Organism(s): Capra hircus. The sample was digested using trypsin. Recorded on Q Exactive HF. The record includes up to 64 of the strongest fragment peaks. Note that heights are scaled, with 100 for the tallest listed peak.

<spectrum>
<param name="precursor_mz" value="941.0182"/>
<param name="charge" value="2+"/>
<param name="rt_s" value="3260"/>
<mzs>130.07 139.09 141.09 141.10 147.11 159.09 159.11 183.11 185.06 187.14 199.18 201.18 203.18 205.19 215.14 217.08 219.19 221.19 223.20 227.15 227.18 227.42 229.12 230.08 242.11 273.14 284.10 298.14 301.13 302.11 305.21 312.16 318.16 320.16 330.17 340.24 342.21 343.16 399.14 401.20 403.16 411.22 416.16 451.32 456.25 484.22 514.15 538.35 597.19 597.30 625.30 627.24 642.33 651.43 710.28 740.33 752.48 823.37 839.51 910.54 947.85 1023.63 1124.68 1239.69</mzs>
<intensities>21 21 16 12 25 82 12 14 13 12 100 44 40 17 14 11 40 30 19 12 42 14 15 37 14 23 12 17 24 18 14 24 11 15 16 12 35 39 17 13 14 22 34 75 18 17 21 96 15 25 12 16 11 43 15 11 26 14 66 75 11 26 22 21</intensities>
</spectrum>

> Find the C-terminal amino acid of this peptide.
That is lysine (K).

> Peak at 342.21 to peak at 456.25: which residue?
The observed gap, 114.04, agrees with the residue mass of asparagine (N), 114.04.

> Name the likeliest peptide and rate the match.
1. LLDNWDTLASTLSK(itraq8) (confident)

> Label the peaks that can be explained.
imm. W: 159.09
TL-CO internal: 187.14
a2: 199.18
TL internal: 215.14
DT internal: 217.08
b2: 227.18
LD internal: 229.12
DN internal: 230.08
NW internal: 301.13
WD internal: 302.11
b3: 342.21
LDN internal: 343.16
DTLA internal: 401.20
WDT internal: 403.16
DNW internal: 416.16
y1: 451.32
b4: 456.25
y2: 538.35
b5-NH3: 625.30
b5: 642.33
y3: 651.43
b6-NH3: 740.33
y4: 752.48
y5: 839.51
y6: 910.54
y7: 1023.63
y8: 1124.68
y9: 1239.69